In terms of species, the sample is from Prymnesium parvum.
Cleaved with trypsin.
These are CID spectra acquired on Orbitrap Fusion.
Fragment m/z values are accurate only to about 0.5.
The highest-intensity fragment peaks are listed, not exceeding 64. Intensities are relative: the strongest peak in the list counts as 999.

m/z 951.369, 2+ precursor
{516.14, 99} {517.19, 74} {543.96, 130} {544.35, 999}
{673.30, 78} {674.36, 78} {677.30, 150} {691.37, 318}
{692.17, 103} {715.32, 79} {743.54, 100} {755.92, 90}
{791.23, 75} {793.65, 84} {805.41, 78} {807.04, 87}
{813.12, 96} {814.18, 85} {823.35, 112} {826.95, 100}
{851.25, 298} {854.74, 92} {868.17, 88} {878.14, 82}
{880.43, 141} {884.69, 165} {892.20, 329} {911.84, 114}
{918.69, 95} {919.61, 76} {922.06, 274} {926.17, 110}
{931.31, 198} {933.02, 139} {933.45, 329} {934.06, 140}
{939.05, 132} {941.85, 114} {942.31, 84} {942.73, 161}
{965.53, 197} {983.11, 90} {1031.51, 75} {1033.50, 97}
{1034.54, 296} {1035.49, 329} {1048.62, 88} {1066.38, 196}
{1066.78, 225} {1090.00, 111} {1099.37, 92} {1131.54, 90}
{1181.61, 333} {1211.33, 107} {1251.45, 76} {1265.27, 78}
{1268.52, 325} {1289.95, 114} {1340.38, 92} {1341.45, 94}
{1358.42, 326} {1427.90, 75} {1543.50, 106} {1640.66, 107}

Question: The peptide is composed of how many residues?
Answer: Peptide length = 18 residues.

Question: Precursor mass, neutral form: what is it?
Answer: 1900.723 Da, where the mass equals 2 times (m/z − 1.00728).

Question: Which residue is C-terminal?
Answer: R (arginine).

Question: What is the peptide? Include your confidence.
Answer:
1. NDEGSMSDTNGCFPGQSR (very high)

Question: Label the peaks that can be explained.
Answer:
| m/z | ion |
|---|---|
| 544.35 | y5 |
| 691.37 | y6 |
| 851.25 | y8 |
| 965.53 | y9 |
| 1066.38 | y10 |
| 1181.61 | y11 |
| 1268.52 | y12 |
| 1543.50 | y15 |
| 1211.33 | b12 |
| 1358.42 | b13 |
| 1640.66 | b16 |
| 673.30 | y6-H2O |
| 1251.45 | y12-NH3 |
| 1033.50 | b10-H2O |
| 1340.38 | b13-H2O |
| 1341.45 | b13-NH3 |
| 942.31 | precursor-H2O^2 |
| 692.17 | y6 13C |